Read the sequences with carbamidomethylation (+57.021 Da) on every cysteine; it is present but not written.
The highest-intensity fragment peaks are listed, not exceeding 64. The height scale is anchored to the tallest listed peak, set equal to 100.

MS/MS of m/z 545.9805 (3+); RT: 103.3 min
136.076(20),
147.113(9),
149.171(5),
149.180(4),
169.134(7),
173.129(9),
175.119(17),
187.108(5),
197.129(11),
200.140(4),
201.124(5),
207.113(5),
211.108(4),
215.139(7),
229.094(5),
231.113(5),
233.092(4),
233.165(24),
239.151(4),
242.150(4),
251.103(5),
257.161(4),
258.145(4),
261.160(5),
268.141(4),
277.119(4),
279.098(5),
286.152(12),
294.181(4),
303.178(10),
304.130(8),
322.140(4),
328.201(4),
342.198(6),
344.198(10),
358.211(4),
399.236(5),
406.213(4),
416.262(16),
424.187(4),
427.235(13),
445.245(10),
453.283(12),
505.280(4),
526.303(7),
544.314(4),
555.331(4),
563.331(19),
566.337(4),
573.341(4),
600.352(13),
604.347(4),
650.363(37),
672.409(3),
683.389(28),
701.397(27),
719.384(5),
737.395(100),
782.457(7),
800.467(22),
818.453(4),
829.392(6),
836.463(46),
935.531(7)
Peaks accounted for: 169.134 (int. PV-CO); 173.129 (int. TV-CO); 175.119 (y1); 187.108 (int. VS); 197.129 (int. PV); 200.140 (int. AK); 201.124 (int. TV); 233.165 (int. FI-CO); 239.151 (b3-H2O); 242.150 (int. IQ); 257.161 (b3); 261.160 (int. FI); 286.152 (y2-NH3); 303.178 (y2); 304.130 (int. SSF-H2O); 322.140 (int. SSF); 342.198 (b7-H2O 2+); 344.198 (int. PVF); 399.236 (y3-NH3); 416.262 (y3); 445.245 (int. PVFT); 453.283 (b5); 544.314 (int. PVFTV); 563.331 (y4); 600.352 (b6); 650.363 (y5); 683.389 (b7-H2O); 701.397 (b7); 719.384 (y6-H2O); 737.395 (y6); 782.457 (b8-H2O); 800.467 (b8); 818.453 (y7-H2O); 836.463 (y7); 935.531 (y8)
Peptide call: GAKPVFTVVSSFIQR - 0.99
Elemental formula: C76H122N20O20; Monoisotopic mass: 1634.9144 Da; Precursor error: +3.2 ppm; Cleavages seen: 11 of 14; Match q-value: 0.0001; Observed mass: 1634.920 Da; Order not shown by the fragments: G1-K3, P4-V5

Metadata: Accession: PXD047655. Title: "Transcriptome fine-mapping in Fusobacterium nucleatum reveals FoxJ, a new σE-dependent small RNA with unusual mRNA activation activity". Source organism: Fusobacterium nucleatum subsp. nucleatum ATCC 23726. Enzyme: trypsin. Which instrument and fragmentation? Orbitrap Fusion and HCD.